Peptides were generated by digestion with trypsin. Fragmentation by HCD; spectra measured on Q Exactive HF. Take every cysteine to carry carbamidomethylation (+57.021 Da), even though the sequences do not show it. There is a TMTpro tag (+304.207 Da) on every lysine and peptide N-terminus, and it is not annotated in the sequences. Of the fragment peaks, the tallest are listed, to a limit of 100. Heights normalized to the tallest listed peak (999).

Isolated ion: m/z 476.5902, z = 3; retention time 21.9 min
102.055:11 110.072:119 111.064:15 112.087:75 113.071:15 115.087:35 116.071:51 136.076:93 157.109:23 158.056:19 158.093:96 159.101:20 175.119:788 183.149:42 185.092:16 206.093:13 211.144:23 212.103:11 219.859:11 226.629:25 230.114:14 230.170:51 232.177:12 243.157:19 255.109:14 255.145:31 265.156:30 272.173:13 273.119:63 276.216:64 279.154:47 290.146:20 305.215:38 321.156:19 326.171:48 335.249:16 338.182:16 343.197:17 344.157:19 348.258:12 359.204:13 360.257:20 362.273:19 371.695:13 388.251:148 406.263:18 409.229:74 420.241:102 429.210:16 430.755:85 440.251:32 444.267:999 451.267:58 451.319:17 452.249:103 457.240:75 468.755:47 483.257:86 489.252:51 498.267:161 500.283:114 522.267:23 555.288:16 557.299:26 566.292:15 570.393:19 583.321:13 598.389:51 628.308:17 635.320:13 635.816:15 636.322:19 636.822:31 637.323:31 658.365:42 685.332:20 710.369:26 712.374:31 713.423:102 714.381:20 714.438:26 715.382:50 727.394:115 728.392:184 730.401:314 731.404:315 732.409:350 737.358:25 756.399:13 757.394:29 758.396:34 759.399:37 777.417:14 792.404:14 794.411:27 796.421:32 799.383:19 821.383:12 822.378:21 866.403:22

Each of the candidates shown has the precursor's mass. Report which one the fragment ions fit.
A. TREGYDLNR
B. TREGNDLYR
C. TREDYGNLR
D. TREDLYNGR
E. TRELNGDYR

B
Count the b and y ions that match: 4 for A, 8 for B, 4 for C, 4 for D and 5 for E.

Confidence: near certain, 99%
Interpreted peaks: 175.119 (y1), 338.182 (y2), 451.267 (y3), 566.292 (y4), 737.358 (y6), 866.403 (y7), 406.263 (b1), 489.252 (b6 2+), 157.109 (y1-H2O), 158.093 (y1-NH3), 321.156 (y2-NH3), 731.404 (b4-NH3), 714.381 (precursor 2+), 102.055 (imm. E), 112.087 (imm. R-NH3), 136.076 (imm. Y), 305.215 (tag ion)